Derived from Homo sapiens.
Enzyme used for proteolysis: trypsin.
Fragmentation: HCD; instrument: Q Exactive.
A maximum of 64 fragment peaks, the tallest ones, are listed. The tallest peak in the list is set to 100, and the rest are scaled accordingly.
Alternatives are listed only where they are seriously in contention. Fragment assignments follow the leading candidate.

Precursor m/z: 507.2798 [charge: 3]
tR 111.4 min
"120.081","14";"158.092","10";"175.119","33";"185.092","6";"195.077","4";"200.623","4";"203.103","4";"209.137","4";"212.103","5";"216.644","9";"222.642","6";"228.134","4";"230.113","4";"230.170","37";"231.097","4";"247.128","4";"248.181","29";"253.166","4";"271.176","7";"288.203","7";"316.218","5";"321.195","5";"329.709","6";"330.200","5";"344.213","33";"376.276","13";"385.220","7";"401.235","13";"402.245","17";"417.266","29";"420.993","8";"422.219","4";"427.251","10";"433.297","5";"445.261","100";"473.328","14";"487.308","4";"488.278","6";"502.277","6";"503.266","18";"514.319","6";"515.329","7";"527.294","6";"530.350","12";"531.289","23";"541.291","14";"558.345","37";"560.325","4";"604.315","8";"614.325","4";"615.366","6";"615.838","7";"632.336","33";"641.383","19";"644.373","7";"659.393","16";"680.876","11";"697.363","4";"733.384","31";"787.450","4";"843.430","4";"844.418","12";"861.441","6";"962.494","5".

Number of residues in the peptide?
11 residues.

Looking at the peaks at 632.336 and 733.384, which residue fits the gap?
The spacing comes out at 101.048. That corresponds to threonine (T), residue mass 101.048.

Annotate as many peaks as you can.
175.119 [y1]; 288.203 [y2]; 402.245 [y3]; 531.289 [y4]; 632.336 [y5]; 733.384 [y6]; 861.441 [y7]; 962.494 [y8]; 344.213 [b1]; 445.261 [b2]; 558.345 [b3]; 659.393 [b4]; 787.450 [b5]; 158.092 [y1-NH3]; 271.176 [y2-NH3]; 385.220 [y3-NH3]; 614.325 [y5-H2O]; 843.430 [y7-H2O]; 844.418 [y7-NH3]; 422.219 [y7-H2O 2+]; 427.251 [b2-H2O]; 641.383 [b4-H2O]; 316.218 [a1]; 417.266 [a2]; 530.350 [a3]; 185.092 [internal TT-H2O]; 203.103 [internal TT]; 212.103 [internal TQ-H2O]; 228.134 [internal NL]; 230.113 [internal TQ]; 231.097 [internal TE]; 230.170 [cleaved tag]

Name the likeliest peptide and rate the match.
1. (+229.16)-NTLTQTTENLR, 99%

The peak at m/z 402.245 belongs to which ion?
Identity of m/z 402.245: y3 - the last 3 residues (NLR), charge 1+.

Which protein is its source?
Desmoplakin (DSP, P15924), residues 1414 to 1424.

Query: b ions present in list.
b1, b2, b3, b4 and b5.